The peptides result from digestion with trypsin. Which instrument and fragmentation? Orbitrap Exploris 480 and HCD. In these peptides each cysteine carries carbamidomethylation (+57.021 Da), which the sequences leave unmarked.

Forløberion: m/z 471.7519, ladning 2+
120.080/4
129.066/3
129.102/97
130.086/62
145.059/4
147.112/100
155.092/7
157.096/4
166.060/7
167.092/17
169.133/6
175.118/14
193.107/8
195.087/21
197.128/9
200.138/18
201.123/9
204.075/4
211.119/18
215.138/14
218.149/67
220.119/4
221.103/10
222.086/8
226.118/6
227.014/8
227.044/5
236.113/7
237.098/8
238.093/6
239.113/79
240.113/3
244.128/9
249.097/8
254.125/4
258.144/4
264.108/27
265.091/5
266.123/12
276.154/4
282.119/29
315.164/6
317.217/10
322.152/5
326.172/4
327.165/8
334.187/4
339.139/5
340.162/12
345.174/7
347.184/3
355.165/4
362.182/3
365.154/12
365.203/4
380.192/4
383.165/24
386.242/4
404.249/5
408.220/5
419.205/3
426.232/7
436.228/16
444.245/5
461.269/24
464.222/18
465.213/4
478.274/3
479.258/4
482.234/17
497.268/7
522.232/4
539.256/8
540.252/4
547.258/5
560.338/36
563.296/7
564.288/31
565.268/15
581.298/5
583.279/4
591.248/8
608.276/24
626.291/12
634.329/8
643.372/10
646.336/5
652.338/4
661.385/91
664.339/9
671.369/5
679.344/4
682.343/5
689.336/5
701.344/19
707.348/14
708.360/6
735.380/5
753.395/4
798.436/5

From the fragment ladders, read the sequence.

Precursor record: m/z 471.7519 | charge 2+ | neutral mass 941.489 Da.

y series (read from the C-terminus; start 19.018, water plus a proton):
y1 147.112: +128.094 = K
y2 218.149: +71.037 = A
y3 317.217: +99.068 = V
y4 404.249: +87.032 = S
y5 461.269: +57.020 = G
y6 560.338: +99.069 = V
y7 661.385: +101.047 = T
y8 798.436: +137.051 = H
Whole peptide (MH+) minus the last y ion: 144.06 = perhaps G + S (order unknown)

b ions read from the N-terminal end; the starting point is a proton (1.007):
b ion 145.059: +144.052 = perhaps G + S (order unknown)
b ion 282.119: +137.060 = H
b ion 383.165: +101.046 = T
b ion 482.234: +99.069 = V
b ion 539.256: +57.022 = G
b ion 626.291: +87.035 = S
Spacing between the final b ion and MH+ minus water: 298.19 = an unresolved gap

Combined: [144.052]HTVGSVAK. These steps give only the mass of each gap.

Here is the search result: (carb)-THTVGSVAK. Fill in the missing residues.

The gap of 144.052 is (carb)-T, calculated 144.053.
Whole peptide: calculated 941.493 Da, measured 941.489.

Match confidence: 90%
Peak assignments: 129.102 = y1-H2O, 130.086 = y1-NH3, 145.059 = b1, 147.112 = y1, 157.096 = int VG, 200.138 = y2-H2O, 201.123 = y2-NH3, 211.119 = int HT-CO, 218.149 = y2, 221.103 = int HT-H2O, 226.118 = int VGS-H2O, 239.113 = int HT, 244.128 = int VGS, 254.125 = a2, 258.144 = int TVG, 264.108 = b2-H2O, 282.119 = b2, 315.164 = int GSVA, 317.217 = y3, 345.174 = int TVGS, 365.154 = b3-H2O, 383.165 = b3, 386.242 = y4-H2O, 404.249 = y4, 444.245 = y5-NH3, 461.269 = y5, 464.222 = b4-H2O, 482.234 = b4, 539.256 = b5, 560.338 = y6, 608.276 = b6-H2O, 626.291 = b6, 643.372 = y7-H2O, 661.385 = y7, 707.348 = b7-H2O, 798.436 = y8